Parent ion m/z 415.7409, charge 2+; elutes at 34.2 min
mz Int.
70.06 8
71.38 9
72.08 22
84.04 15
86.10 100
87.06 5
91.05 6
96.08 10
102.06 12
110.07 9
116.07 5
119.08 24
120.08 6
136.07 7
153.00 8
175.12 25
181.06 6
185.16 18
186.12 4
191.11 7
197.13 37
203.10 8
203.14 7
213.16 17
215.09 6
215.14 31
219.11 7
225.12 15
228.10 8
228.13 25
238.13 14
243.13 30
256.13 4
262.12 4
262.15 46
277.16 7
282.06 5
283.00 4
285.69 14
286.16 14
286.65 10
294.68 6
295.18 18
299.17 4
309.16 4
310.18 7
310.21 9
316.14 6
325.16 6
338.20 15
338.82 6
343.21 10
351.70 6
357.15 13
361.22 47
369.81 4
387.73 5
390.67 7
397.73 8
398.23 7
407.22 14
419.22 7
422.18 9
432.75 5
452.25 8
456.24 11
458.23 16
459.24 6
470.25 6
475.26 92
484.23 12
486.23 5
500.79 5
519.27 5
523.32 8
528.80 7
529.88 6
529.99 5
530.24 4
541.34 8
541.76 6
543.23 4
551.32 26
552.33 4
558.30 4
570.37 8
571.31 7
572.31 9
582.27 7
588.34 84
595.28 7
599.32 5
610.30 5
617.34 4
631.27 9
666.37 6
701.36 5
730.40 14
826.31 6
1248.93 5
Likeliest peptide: ELLNVSR, 0.98
Modified residues: none; Monoisotopic mass: 829.4658 Da; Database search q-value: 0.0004; Protein match: V-type proton ATPase subunit E (L484_012086, W9RQ18); Residues: 99-105; Measured neutral mass: 829.467 Da; Order not shown by the fragments: E1-L2
Explained peaks:
y1	175.12
y2	262.15
y3	361.22
y4	475.26
y4++	238.13
y5	588.34
y5++	294.68
b2	243.13
b4	470.25
y3-H2O	343.21
y4-NH3	458.23
y5-NH3	571.31
y5-NH3++	286.16
b2-H2O	225.12
b3-H2O	338.20
b4-H2O	452.25
b5-H2O	551.32
a1	102.06
a2	215.14
prec-NH3++	407.22
internal LN	228.13
imm(V)	72.08
imm(E-H2O)	84.04
imm(L/I)	86.10
imm(N)	87.06

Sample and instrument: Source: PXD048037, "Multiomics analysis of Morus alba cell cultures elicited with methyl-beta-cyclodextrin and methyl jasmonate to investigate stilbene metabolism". Organism(s): Morus alba. Protein cleavage by trypsin. Fragmentation by CID; spectra measured on 6550 iFunnel Q-TOF LC/MS.